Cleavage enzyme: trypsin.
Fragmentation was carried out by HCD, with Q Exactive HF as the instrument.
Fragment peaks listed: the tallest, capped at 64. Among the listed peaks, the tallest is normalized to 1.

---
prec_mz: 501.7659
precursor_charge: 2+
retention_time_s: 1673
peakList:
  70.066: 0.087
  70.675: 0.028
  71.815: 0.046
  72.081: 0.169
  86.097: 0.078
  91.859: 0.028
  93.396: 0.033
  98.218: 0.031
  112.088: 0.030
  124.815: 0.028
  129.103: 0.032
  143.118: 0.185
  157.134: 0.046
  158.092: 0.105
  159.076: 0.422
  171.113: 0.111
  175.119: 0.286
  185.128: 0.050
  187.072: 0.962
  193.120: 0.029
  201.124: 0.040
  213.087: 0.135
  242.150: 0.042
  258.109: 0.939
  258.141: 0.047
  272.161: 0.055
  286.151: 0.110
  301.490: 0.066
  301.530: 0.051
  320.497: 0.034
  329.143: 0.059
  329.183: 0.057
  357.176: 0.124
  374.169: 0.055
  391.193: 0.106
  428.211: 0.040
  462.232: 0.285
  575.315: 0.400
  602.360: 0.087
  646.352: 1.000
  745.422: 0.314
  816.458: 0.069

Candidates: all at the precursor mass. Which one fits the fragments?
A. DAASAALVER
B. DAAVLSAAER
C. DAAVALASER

C, namely DAAVALASER. The number of matched b and y ions is 5 for A, 7 for B and 11 for C.

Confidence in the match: confident, 99%
Assigned peaks: y1 (175.119); y3 (391.193); y4 (462.232); y5 (575.315); y6 (646.352); y7 (745.422); y8 (816.458); b2 (187.072); b3 (258.109); b4 (357.176); b5 (428.211); y1-NH3 (158.092); y2-H2O (286.151); y3-NH3 (374.169); a2 (159.076); a4 (329.183); int. AV-CO (143.118); int. AL-CO (157.134); int. AV (171.113); int. AL (185.128); int. AAV (242.150); int. LAS (272.161); immonium V (72.081); immonium L/I (86.097); immonium R-NH3 (112.088)